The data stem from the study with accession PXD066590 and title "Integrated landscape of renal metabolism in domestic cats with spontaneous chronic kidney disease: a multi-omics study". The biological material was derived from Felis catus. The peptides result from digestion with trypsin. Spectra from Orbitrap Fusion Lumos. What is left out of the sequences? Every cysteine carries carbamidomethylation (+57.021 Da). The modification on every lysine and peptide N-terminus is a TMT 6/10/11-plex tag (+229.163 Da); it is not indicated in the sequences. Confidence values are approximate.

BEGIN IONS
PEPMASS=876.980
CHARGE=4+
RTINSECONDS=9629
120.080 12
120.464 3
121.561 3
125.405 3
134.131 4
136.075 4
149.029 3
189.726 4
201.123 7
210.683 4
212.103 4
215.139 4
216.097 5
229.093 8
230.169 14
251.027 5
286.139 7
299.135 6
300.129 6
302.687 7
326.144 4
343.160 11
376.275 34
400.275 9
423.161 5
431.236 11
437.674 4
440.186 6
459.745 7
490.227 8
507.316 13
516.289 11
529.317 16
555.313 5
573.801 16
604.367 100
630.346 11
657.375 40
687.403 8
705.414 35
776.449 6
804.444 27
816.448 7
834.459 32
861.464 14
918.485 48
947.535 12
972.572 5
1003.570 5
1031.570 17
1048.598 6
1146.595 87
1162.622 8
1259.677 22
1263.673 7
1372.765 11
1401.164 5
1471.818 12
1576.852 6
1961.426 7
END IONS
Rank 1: AVEQFGGIDILVNNASAISLTNTLETPMK
Match confidence: 99%
Runners-up: -
PTMs: only the fixed ones; Theoretical neutral mass: 3503.8951 Da; Cleavages seen: 20 of 28; Species: Felis catus; Order taken from the database: A1-V2, N13-L20
Fragment ions: 376.28 [y1 +K], 507.32 [y2 +M], 604.37 [y3 +P], 302.69 [y3 2+], 705.41 [y4 +T], 834.46 [y5 +E], 947.54 [y6 +L], 1048.60 [y7 +T], 1162.62 [y8 +N], 1263.67 [y9 +T], 400.28 [b2 +AV], 529.32 [b3 +E], 657.38 [b4 +Q], 804.44 [b5 +F], 861.46 [b6 +G], 918.49 [b7 +G], 1031.57 [b8 +I], 1146.60 [b9 +D], 1259.68 [b10 +I], 1372.77 [b11 +L], 1471.82 [b12 +V], 687.40 [y4-H2O], 816.45 [y5-H2O], 516.29 [y7-NH3 2+], 776.45 [a5], 1003.57 [a8], 201.12 [int IS], 215.14 [int LT], 216.10 [int TN], 229.09 [int NN], 286.14 [int GID], 300.13 [int NNA], 343.16 [int GGID], 120.08 [imm F], 230.17 [tag ion]